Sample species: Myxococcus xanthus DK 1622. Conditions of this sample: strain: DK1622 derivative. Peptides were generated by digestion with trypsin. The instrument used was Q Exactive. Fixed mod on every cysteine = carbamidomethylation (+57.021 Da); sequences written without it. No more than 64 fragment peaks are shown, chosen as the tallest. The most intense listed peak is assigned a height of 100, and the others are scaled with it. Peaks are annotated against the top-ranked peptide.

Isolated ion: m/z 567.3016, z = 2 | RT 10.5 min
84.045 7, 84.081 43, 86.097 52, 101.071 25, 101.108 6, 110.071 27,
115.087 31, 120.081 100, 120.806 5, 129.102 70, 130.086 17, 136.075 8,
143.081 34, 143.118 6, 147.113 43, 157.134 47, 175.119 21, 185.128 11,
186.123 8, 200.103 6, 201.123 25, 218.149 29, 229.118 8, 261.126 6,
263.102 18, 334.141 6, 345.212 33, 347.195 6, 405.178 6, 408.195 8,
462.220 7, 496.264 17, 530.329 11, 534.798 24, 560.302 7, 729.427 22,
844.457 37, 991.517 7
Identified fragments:
147.113: y(1)
345.212: y(3)
530.329: y(5)
729.427: y(7)
844.457: y(8)
991.517: y(9)
496.264: y(9)^2
143.081: b(2)
405.178: b(4)
129.102: y(1)-18
130.086: y(1)-17
115.087: a(2)
186.123: internal GK
200.103: internal AQ
263.102: internal FD
334.141: internal AFD
84.045: immonium Q-17
84.081: immonium K-17
101.071: immonium Q
101.108: immonium K
120.081: immonium F
Putative peptide: AAFDAQGKPTK, very high
Cleavages seen: 6 of 10
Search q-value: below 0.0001
Protein match: Glycine--tRNA ligase beta subunit (glyS, Q1D7R9)
Protein's organism: Myxococcus xanthus
Observed mass: 1132.589 Da
Residues the ladder does not order: A5-Q6, G7-K8, P9-T10